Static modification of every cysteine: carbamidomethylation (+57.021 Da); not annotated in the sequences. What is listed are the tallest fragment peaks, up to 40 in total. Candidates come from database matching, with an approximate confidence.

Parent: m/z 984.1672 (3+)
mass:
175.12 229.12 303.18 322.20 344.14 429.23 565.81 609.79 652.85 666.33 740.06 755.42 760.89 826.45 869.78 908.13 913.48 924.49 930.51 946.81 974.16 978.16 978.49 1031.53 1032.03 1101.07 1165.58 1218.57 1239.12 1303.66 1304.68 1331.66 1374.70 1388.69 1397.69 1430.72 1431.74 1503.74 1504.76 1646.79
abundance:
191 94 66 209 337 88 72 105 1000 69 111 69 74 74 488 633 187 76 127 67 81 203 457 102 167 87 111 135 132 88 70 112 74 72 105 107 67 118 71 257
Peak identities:
y1 175.12
b2 229.12
y2 303.18
y5++ 322.20
b3 344.14
int(IVTD) 429.23
y10++ 565.81
b10++ 609.79
y12++ 652.85
b11++ 666.33
y6-NH3 755.42
y14++ 760.89
y7-NH3 826.45
y23+++ 869.78
y24+++ 908.13
y8-NH3 913.48
y8 930.51
parent-H2O+++ 978.16
parent-NH3+++ 978.49
y19++ 1031.53
y19++ isotope 1032.03
y20-NH3++ 1101.07
y21-NH3++ 1165.58
b10 1218.57
y22-NH3++ 1239.12
a11 1303.66
y12 1304.68
b11 1331.66
b25++ 1388.69
b12 1430.72
y14-NH3 1503.74
b14 1646.79
Interpretation: IDDIFERSQNIVTDSSSLSAEAIRQR
Chance of being right: 0.90
Modified residues: none | Share of listed intensity explained: 90% | From protein: Spectrin beta chain, non-erythrocytic 1 (SPTBN1, Q01082) | Protein positions: 1541-1566 | Organism: Homo sapiens | Measured neutral mass: 2949.480 Da | Stretches of unproven order: I1-D2, I4-R7, S8-N10, T13-D14, S17-L18, S19-E21, A22-R24

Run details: This sample is of Homo sapiens origin. Conditions of this sample: clinical group: histologically normal; time: fetal; material: heart; extract: basic reversed-phase peptide fractionation; method: basic reversed-phase fractionation, LTQ Orbitrap Elite; fraction: 13. Proteins were digested with trypsin. Fragmented using HCD.